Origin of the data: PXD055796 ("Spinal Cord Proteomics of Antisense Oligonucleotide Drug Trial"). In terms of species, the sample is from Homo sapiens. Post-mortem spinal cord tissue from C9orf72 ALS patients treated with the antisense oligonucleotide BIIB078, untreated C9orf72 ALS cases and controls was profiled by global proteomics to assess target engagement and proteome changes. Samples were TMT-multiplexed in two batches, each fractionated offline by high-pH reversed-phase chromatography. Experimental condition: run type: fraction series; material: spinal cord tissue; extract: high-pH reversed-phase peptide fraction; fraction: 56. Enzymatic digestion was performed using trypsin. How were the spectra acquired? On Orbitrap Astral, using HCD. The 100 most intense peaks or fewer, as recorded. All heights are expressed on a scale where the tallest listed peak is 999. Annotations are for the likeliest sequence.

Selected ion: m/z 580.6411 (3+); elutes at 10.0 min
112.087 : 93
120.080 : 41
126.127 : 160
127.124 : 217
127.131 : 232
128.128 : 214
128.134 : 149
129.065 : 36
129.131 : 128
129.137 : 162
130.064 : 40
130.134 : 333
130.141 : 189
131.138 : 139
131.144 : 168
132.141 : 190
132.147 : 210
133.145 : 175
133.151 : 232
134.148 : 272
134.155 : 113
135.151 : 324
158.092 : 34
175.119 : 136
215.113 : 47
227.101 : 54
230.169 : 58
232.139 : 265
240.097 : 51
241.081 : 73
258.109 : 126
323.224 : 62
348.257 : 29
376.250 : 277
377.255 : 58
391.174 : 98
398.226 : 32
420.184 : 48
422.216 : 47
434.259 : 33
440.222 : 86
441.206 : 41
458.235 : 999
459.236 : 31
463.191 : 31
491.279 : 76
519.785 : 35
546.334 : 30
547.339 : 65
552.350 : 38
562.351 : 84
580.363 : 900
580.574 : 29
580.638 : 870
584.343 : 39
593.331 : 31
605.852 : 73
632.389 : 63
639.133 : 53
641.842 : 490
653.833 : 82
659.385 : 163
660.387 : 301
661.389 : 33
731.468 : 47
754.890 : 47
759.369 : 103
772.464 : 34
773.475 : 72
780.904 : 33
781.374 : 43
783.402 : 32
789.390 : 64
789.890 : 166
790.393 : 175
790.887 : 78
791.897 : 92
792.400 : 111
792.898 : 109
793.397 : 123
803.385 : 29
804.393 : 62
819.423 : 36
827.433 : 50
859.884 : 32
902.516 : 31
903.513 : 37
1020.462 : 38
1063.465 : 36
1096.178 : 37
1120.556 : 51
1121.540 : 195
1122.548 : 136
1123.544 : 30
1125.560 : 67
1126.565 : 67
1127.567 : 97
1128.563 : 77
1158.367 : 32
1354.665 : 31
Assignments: 175.119 [y1 +R] | 232.139 [y2 +G] | 458.235 [y4 +PE] | 759.369 [y7 +SVD] | 653.833 [y12^2] | 434.259 [b1 +[TMTpro]-E] | 547.339 [b2 +L] | 731.468 [b4 +LA] | 158.092 [y1-NH3] | 215.113 [y2-NH3] | 440.222 [y4-H2O] | 441.206 [y4-NH3] | 1063.465 [y10-NH3] | 580.638 [precursor^3] | 112.087 [imm(R-NH3)] | 126.127 [reporter ion] | 127.124 [reporter ion] | 127.131 [reporter ion] | 128.128 [reporter ion] | 128.134 [reporter ion] | 129.131 [reporter ion] | 129.137 [reporter ion] | 130.134 [reporter ion] | 130.141 [reporter ion] | 131.138 [reporter ion] | 131.144 [reporter ion] | 132.141 [reporter ion] | 132.147 [reporter ion] | 133.145 [reporter ion] | 133.151 [reporter ion] | 134.148 [reporter ion] | 134.155 [reporter ion] | 135.151 [reporter ion] | 459.236 [y4 iso1]
Candidate: [TMTpro]-ELLALDSVDPEGR with a sodium ion in place of a proton (+21.982 Da) (unlocalised)
How sure: strong, 90%